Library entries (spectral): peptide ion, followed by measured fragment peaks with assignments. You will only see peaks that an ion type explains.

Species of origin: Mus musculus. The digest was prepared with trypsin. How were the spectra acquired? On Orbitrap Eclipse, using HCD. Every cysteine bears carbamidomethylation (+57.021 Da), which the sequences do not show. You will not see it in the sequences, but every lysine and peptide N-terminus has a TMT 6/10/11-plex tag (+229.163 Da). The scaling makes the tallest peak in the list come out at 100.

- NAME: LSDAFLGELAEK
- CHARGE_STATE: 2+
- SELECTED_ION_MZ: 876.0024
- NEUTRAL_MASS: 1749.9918
mz RA label
120.081 11 immonium F
230.170 100 cleaved tag
315.259 13 a1
343.254 15 b1
376.275 43 y1
430.286 7 b2
505.317 11 y2
545.312 36 b3
576.355 9 y3
588.355 3 a4
616.350 18 b4
689.439 7 y4
735.422 8 a5
763.417 19 b5
818.477 4 y5
933.521 7 b7
988.586 7 y7
1034.570 4 a8
1062.564 14 b8
1135.651 4 y8
1175.646 5 b9
1206.689 7 y9
1246.685 4 b10
1375.727 4 b11
1408.746 5 y11
$$$$
Estimated confidence: high, 99%

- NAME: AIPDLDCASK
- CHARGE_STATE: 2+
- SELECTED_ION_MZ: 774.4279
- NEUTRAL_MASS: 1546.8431
mz RA label
185.092 2 internal-PD-28
213.087 8 internal-PD
230.170 67 cleaved tag
273.212 35 a1
276.065 1 internal-DC
301.207 100 b1
326.171 4 internal-IPD
376.276 16 y1
386.297 26 a2
414.292 41 b2
441.198 9 internal-PDLD
445.297 1 y2-18
463.308 16 y2
534.345 9 y3
567.787 1 y8^2+
601.229 2 internal-PDLDC
626.372 15 b4
672.266 2 internal-PDLDCA
694.376 24 y4
739.455 2 b5
809.403 9 y5
854.483 8 b6
922.487 16 y6
986.518 1 a7
1014.513 2 b7
1037.514 6 y7
1057.556 1 a8
1085.550 1 b8
1116.556 2 y8-18
1134.566 37 y8
1247.651 4 y9
$$$$
Estimated confidence: high, 99%

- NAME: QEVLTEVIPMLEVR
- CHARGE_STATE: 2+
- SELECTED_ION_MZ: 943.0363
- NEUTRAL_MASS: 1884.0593
mz RA label
158.092 10 y1-17
175.119 51 y1
230.170 100 cleaved tag
274.187 34 y2
330.234 22 a1
342.185 12 internal-IPM
358.229 34 b1
459.276 16 a2
471.227 12 internal-PMLE
487.271 57 b2
558.345 9 a3
586.339 31 b3
699.424 19 b4
744.407 15 y6
800.471 10 b5
911.500 8 b6-18
929.513 25 b6
956.559 8 y8
957.561 9 y8 13C
1028.581 18 b7
1029.584 20 b7 13C
1141.666 9 b8
1142.669 9 b8 13C
1186.650 7 y10
1299.733 7 y11
$$$$
Estimated confidence: high, 99%